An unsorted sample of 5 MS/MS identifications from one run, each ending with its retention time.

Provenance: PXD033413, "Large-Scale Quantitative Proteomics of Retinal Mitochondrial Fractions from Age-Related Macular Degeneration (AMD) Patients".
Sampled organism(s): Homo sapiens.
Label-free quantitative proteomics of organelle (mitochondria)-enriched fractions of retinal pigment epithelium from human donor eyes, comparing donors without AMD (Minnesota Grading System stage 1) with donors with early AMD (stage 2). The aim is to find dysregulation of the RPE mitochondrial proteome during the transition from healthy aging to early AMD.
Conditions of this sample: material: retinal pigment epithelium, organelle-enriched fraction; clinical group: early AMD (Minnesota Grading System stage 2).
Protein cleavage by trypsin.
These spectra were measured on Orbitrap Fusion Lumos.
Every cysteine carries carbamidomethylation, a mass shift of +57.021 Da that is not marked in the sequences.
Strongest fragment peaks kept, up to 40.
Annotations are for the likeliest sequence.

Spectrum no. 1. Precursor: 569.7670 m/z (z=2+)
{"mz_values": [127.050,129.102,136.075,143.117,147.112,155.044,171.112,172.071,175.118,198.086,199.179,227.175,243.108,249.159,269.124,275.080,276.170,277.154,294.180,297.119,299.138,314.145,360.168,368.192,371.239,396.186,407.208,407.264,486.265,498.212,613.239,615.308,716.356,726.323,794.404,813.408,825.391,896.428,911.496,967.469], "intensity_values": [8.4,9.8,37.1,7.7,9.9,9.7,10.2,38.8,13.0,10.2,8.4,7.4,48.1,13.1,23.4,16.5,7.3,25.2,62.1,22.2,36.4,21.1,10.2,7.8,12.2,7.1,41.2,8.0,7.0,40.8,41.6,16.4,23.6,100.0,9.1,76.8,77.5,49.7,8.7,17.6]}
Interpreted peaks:
y5: 726.323
y6: 825.391
y7: 896.428
b3: 243.108
y4: 613.239
y3: 498.212
b2: 172.071
immonium Y: 136.075
b4-17: 297.119
b4: 314.145
y8: 967.469
y1: 175.118
AV internal: 171.112
b2-17: 155.044
AV-28 internal: 143.117
b5-17: 396.186
Putative peptide: GNAAVLDYCR, probability 0.99
Probably co-isolated: YYPTEDVPR [z=2] - y3 371.239, y4 486.265, y5 615.308, y6 716.356, y7 813.408
RT (min): 35.6

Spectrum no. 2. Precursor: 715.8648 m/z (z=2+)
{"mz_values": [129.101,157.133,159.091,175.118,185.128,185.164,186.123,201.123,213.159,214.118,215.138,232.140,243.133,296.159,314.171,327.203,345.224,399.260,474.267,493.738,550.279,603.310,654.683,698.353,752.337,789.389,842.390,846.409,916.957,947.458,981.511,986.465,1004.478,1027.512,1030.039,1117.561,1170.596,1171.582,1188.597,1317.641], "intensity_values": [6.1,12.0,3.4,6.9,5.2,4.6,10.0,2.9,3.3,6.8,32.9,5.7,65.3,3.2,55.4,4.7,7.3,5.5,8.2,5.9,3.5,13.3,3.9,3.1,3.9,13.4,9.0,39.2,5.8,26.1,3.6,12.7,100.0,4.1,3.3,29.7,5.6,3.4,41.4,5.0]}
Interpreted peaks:
y9: 1004.478
b2: 243.133
b3: 314.171
y11: 1188.597
y7: 846.409
a2: 215.138
y10: 1117.561
y8: 947.458
y6: 789.389
y5: 603.310
y9-18: 986.465
AL-28 internal: 157.133
y4: 474.267
y3: 345.224
y1: 175.118
y9-18(2+): 493.738
y2: 232.140
y11-18: 1170.596
AL internal: 185.128
y12: 1317.641
y10-18(2+): 550.279
immonium W: 159.091
y11-17: 1171.582
b3-18: 296.159
Putative peptide: LEALGTGWEELGR, probability 0.99
RT (min): 90.8

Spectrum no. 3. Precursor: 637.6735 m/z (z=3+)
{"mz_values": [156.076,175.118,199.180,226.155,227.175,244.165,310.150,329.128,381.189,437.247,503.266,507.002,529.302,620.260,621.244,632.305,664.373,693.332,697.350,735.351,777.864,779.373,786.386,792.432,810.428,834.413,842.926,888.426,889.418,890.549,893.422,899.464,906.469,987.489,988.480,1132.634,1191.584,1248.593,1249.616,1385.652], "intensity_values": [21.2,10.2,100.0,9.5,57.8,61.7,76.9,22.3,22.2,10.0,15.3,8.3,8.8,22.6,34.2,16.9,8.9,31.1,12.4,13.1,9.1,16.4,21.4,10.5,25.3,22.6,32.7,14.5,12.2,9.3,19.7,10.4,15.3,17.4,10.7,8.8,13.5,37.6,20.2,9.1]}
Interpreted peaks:
a2: 199.180
y2: 244.165
b2: 227.175
y11: 1248.593
y15(2+): 842.926
y12(2+): 693.332
y15-17(2+): 834.413
y6-18(2+): 381.189
y14(2+): 786.386
y7: 893.422
y5: 632.305
y6: 779.373
y4: 503.266
y10: 1191.584
y16(2+): 899.464
ISVH internal: 437.247
y2-18: 226.155
b9: 890.549
y12: 1385.652
y14-17(2+): 777.864
b11: 1132.634
Putative peptide: LLISVHGGLQNFEMQPK, probability 0.99
RT (min): 89.7

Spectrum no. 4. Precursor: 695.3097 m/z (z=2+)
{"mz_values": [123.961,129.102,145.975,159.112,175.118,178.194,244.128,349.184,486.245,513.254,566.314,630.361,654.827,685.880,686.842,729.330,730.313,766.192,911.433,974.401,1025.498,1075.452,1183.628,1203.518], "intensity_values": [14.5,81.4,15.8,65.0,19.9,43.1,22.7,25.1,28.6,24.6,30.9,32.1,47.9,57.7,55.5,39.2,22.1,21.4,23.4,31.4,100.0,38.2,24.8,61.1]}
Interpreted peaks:
a2: 159.112
y11: 1203.518
y6: 729.330
y9: 1075.452
y8: 974.401
y4: 486.245
y3: 349.184
b3: 244.128
y1: 175.118
Putative peptide: SVGATNMNEHSSR, probability 0.99
RT (min): 21.5

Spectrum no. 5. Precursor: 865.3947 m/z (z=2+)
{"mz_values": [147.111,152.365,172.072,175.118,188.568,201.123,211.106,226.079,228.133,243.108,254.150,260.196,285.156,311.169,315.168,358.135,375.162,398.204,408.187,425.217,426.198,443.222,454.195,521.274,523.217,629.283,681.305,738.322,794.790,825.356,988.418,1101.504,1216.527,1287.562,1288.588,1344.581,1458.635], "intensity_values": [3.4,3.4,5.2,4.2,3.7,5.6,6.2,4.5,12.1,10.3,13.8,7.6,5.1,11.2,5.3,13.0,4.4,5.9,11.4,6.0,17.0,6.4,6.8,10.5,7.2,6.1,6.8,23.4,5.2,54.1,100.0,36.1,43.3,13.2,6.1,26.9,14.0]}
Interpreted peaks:
y8: 988.418
y7: 825.356
y10: 1216.527
y9: 1101.504
y12: 1344.581
y6: 738.322
b5-17: 426.198
y13: 1458.635
b3-18: 254.150
y11: 1287.562
NGAD internal: 358.135
LN internal: 228.133
y4: 521.274
NGA internal: 243.108
y2: 260.196
y5: 681.305
b5: 443.222
b7: 629.283
b5-18: 425.217
SL internal: 201.123
NG internal: 172.072
LNG internal: 285.156
y1: 147.111
Putative peptide: ASLNGADIYSGCCTLK, probability 0.99
RT (min): 58.2